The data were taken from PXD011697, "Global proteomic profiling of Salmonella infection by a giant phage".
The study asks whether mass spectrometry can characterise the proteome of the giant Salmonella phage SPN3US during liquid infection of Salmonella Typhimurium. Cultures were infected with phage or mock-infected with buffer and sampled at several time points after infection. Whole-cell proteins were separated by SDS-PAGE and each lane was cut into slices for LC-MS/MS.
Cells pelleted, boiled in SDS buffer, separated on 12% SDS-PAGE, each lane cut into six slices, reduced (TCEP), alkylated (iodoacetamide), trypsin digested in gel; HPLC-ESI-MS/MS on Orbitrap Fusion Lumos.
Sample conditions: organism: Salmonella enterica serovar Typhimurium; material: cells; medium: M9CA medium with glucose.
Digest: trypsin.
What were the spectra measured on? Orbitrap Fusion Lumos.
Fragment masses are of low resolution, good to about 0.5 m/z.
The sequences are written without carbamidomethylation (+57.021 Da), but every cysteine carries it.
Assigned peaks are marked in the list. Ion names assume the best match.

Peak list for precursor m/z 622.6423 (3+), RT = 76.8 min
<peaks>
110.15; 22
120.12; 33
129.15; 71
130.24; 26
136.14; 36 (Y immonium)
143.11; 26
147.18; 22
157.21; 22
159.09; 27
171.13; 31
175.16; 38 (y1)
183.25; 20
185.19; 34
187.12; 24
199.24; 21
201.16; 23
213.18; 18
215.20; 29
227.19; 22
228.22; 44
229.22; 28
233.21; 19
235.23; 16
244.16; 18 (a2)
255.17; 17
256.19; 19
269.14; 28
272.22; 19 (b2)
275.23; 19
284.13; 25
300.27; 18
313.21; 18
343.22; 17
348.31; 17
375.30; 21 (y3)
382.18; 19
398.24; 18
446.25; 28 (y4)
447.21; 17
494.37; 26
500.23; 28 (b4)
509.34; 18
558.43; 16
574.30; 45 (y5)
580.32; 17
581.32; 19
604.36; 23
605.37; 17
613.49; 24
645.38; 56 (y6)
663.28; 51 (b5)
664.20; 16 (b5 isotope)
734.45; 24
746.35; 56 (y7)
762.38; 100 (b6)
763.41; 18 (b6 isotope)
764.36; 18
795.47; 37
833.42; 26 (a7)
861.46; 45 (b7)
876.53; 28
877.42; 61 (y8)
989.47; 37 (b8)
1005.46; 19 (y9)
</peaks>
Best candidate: DRLDYVVQMTAQAAER (very high, 99%)
Formula: C78H128N24O27S
Theoretical neutral mass: 1864.9101 Da
Precursor mass error: -2.7 ppm